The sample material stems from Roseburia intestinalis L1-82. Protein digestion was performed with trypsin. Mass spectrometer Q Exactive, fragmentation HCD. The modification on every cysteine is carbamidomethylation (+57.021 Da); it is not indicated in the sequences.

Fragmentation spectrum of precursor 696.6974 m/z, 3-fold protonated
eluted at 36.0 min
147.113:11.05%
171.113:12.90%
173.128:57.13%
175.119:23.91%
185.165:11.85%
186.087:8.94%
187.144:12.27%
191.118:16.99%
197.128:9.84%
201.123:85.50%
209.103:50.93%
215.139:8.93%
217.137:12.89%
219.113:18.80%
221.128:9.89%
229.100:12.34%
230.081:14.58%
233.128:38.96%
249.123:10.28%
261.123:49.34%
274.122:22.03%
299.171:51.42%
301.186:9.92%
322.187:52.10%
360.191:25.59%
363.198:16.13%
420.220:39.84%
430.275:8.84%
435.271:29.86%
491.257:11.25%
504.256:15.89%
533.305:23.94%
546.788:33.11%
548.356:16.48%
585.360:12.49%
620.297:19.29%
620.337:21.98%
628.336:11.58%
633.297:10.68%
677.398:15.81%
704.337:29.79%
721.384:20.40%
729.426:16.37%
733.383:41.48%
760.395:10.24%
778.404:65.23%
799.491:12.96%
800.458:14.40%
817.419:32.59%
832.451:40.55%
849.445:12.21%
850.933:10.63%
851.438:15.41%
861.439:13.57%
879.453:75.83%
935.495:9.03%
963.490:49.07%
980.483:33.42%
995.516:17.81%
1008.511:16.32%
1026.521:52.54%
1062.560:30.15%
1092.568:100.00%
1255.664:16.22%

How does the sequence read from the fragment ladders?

The precursor's neutral mass is 2087.070 Da, given m/z 696.6974 and charge 3+.

The y series goes from the C-terminus, and its starting value is water plus a proton (19.018):
y1 175.119: +156.101 = R
y3 363.198: +188.079 = possibly G + M, or S + T (order not shown)
y4 420.220: +57.022 = G
y5 533.305: +113.085 = L/I
y6 620.337: +87.032 = S
y7 721.384: +101.047 = T
y8 778.404: +57.020 = G
y9 879.453: +101.049 = T
y10 1026.521: +147.068 = F
Delta (MH+ - last y): 1061.56 = a stretch of undetermined residues

Reading the b ions from the N-terminus, with a proton (1.007) as the start:
b2 209.103: +208.096 = possibly A + H (order not shown)
b3 322.187: +113.084 = L/I
b4 435.271: +113.084 = L/I
b5 548.356: +113.085 = L/I
b6 677.398: +129.042 = E
b8 849.445: +172.047 = possibly D + G (order not shown)
b9 963.490: +114.045 = N
b10 1062.560: +99.070 = V

Putting the steps together: (208.096 Da)LLLE(172.047 Da)NVFTGTSLG(188.079 Da)R. This is not a full sequence. L is written for L/I.

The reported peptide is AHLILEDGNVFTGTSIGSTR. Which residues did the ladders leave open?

The gap of 208.096 is AH, calculated 208.096.
The gap of 172.047 is DG, calculated 172.048.
The gap of 188.079 is ST, calculated 188.080.
Its calculated mass is 2087.065 Da, and the precursor gives 2087.070.

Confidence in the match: 99%
Interpreted peaks: 175.12 [y1], 363.20 [y3], 420.22 [y4], 533.31 [y5], 620.34 [y6], 721.38 [y7], 778.40 [y8], 879.45 [y9], 1026.52 [y10], 209.10 [b2], 322.19 [b3], 435.27 [b4], 548.36 [b5], 677.40 [b6], 849.45 [b8], 963.49 [b9], 1062.56 [b10], 760.40 [y8-H2O], 861.44 [y9-H2O], 1008.51 [y10-H2O], 935.50 [a9]
Apparently also in the isolation window: AAMLAIM(ox)NPDDKAGLEAALR, 3+, precursor 696.36. Ions: 274.12 [b3], 430.28 [y4], 729.43 [y7], 800.46 [y8], 1255.66 [y12]